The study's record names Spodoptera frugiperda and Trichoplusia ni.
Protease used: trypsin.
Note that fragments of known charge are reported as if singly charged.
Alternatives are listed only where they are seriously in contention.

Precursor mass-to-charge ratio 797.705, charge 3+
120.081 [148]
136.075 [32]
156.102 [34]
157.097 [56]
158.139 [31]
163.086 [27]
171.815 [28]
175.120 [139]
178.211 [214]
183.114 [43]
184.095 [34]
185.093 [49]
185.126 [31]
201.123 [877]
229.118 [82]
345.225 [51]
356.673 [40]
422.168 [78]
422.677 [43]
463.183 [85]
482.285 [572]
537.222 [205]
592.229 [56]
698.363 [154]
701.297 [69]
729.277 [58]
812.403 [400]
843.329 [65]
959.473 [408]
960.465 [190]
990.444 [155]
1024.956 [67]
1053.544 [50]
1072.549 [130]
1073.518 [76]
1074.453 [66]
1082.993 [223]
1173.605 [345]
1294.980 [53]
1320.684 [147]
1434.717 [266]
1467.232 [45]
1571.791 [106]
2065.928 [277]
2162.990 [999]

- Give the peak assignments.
  y1: 175.120
y3: 345.225
y4: 482.285
y6: 698.363
y7: 812.403
y8: 959.473
y9: 1072.549
y10: 1173.605
y11: 1320.684
y12: 1434.717
y13: 1571.791
y17: 2065.928
y18: 2162.990
b2: 229.118
y17-17^2: 1024.956
a2: 201.123
internal PS-28: 157.097
internal PS: 185.093
internal PSYD: 463.183
internal PSYDE: 592.229
imm F: 120.081
imm Y: 136.075

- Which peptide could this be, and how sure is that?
  DLPSYDEHNFTLFNTDHGIR
Confidence: confident

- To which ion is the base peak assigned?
  The identity of the m/z 2162.990 peak is y18: the last 18 residues (PSYDEHNFTLFNTDHGIR), charge 1+.

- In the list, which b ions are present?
  b2.

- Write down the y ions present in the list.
  y1, y3, y4, y6, y7, y8, y9, y10, y11, y12, y13, y17 and y18.

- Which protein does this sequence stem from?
  DET1- and DDB1-associated protein 1 (LOC118266430, A0A2H1UZR6, Spodoptera frugiperda), residues 9 to 28; number of other genes with the same peptide: 1.